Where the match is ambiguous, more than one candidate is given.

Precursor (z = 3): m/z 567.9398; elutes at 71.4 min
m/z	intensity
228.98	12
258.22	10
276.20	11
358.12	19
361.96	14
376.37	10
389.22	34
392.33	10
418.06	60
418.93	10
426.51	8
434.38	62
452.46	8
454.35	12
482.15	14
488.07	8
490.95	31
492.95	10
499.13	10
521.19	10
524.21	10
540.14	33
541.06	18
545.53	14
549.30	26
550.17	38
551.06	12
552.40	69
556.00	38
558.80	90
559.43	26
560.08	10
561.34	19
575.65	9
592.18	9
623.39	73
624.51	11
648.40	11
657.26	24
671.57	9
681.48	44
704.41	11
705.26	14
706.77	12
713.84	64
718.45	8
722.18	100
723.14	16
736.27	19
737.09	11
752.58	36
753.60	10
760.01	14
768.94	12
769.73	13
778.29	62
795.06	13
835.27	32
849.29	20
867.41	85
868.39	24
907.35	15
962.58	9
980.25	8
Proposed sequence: QDMALYLDEAYLEK (confidence 99%)
Error: +0.5 ppm
Cleavages seen: 9 of 13
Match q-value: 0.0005
From protein: Leucyl aminopeptidase (Aminopeptidase T) (SAMN02745229_00281, A0A1M5QEV9)
Measured neutral mass: 1700.798 Da
Identified fragments:
mz,ion
276.20,y2+
358.12,b3-NH3+
389.22,y3+
418.06,b7++
434.38,y7++
490.95,y8++
540.14,b9++
552.40,y4+
559.43,b5+
623.39,y5+
624.51,y5+ M+1
657.26,b11++
713.84,b12++
722.18,b6+
723.14,b6+ M+1
752.58,y6+
753.60,y6+ M+1
778.29,b13++
835.27,b7+
867.41,y7+
868.39,y7+ M+1

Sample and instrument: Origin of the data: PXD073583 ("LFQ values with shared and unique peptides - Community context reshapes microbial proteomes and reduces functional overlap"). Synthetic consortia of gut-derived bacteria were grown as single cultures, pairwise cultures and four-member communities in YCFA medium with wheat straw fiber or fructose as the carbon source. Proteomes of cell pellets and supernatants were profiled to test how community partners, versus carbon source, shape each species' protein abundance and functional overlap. The protease here was trypsin. The fragments were produced by CID. Low-resolution MS/MS; allow 0.5 m/z on fragment masses.